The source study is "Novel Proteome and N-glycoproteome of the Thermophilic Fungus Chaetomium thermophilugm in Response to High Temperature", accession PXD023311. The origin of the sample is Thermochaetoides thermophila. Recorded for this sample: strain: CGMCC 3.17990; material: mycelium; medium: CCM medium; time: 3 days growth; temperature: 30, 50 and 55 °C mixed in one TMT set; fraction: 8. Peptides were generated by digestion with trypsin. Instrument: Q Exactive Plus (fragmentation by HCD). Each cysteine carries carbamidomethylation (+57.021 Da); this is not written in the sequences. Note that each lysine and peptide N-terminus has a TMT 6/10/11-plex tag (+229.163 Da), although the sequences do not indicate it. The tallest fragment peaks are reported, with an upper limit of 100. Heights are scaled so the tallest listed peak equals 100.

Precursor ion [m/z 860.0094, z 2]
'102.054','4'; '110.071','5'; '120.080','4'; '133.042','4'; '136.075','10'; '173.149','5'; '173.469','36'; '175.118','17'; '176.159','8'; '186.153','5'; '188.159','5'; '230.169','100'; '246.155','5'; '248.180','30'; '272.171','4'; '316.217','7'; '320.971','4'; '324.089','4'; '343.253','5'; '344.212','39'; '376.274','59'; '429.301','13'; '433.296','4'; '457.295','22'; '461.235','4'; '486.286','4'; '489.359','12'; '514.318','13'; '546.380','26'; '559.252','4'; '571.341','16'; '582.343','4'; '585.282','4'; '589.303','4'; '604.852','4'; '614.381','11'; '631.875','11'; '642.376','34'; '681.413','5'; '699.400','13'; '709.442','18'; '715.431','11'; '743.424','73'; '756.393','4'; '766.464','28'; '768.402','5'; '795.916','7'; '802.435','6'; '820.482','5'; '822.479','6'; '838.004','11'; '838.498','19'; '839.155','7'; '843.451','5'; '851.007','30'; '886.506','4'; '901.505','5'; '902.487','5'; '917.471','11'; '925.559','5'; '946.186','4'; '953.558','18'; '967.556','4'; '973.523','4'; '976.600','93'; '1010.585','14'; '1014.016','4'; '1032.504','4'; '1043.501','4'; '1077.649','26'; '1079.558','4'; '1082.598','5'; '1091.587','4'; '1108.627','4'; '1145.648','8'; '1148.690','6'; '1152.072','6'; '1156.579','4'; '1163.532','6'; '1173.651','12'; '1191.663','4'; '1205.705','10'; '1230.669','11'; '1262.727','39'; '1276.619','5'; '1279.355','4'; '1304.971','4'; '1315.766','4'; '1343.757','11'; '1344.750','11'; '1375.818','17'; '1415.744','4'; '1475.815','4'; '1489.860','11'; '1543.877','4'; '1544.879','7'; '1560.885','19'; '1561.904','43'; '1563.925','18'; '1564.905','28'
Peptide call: NLGGATPLGYGLK 99%
Molecular formula: C73[13C]8H133N17[15N]2O21
Monoisotopic mass: 1718.0133 Da
Matched intensity: 62%
From protein: SSCRP protein (CTHT_0039640, G0S4C1)
Position in protein: 277-289
Taxon: Chaetomium thermophilum
Measured neutral mass: 1718.004 Da
Order not shown by the fragments: P7-L8
Identified fragments: 136.075 is Imm-Y | 230.169 is cleaved tag | 316.217 is a1 | 344.212 is b1 | 376.274 is y1 | 429.301 is a2 | 457.295 is b2 | 489.359 is y2 | 514.318 is b3 | 546.380 is y3 | 571.341 is b4 | 614.381 is a5 | 631.875 is y11 2+ | 642.376 is b5 | 709.442 is y4 | 715.431 is a6 | 743.424 is b6 | 766.464 is y5 | 851.007 is precursor-H2O 2+ | 925.559 is a8 | 953.558 is b8 | 976.600 is y7 | 1010.585 is b9 | 1077.649 is y8 | 1145.648 is a10 | 1148.690 is y9 | 1173.651 is b10 | 1205.705 is y10 | 1230.669 is b11 | 1262.727 is y11 | 1343.757 is b12 | 1344.750 is b12 M+1 | 1375.818 is y12